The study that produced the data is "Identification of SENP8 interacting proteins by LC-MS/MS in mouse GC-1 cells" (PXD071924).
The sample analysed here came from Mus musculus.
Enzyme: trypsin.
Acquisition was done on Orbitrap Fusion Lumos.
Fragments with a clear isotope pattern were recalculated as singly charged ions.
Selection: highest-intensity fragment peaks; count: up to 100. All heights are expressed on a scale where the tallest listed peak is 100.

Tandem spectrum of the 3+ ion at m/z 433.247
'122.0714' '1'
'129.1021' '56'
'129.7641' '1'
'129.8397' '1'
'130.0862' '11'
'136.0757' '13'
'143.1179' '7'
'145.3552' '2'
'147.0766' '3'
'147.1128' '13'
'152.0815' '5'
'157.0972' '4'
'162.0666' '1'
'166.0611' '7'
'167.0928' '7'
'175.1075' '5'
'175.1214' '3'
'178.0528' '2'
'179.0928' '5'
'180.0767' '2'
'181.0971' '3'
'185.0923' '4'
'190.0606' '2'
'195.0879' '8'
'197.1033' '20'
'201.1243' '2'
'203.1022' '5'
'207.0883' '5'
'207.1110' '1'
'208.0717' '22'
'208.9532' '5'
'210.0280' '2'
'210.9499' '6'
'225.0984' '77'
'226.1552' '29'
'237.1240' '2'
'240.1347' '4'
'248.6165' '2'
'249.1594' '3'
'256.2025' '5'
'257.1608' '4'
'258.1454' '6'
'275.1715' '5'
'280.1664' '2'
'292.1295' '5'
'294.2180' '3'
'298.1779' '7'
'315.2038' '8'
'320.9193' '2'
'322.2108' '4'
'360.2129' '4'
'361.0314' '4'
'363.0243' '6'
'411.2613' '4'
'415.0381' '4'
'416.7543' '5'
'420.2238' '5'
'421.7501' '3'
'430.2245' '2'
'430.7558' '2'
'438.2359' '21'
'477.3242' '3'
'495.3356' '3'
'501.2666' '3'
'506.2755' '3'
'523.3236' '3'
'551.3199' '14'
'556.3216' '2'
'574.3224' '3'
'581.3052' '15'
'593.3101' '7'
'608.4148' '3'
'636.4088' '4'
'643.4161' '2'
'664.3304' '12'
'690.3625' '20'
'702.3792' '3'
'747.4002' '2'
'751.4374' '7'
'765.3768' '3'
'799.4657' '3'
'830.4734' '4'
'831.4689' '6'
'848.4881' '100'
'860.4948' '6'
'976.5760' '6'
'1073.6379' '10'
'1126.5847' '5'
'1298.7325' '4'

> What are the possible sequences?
{"SHPKPSLLYQK": 0.99}

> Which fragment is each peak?
y(7) at 848.4881, b(2) at 225.0984, y(1)-H2O at 129.1021, int(PK) at 226.1552, y(3) at 438.2359, a(2) at 197.1033, y(4) at 551.3199, imm. Y at 136.0757, y(1) at 147.1128, y(1)-NH3 at 130.0862, y(9) at 1073.6379, y(6) at 751.4374, int(PSL) at 298.1779, y(8) at 976.5760, y(7)-NH3 at 831.4689, b(8) at 860.4948, y(2)-NH3 at 258.1454, int(YQ) at 292.1295, b(2)-H2O at 207.0883, y(2) at 275.1715, y(3)-H2O at 420.2238, y(2)-H2O at 257.1608, int(PSLL) at 411.2613, int(PS-CO) at 157.0972, int(PKPSLL) at 636.4088, y(7)-H2O at 830.4734, int(PS) at 185.0923, int(PSLLY) at 574.3224, int(PSLLYQ) at 702.3792, b(8)-H2O++ at 421.7501, int(PKPSL) at 523.3236, int(PSL-H2O) at 280.1664, int(SL) at 201.1243, b(8)++ at 430.7558

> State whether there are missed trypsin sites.
Zero missed sites.

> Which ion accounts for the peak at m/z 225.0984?
mz=225.0984; ion=b(2); description=the first 2 residues (SH), charge 1+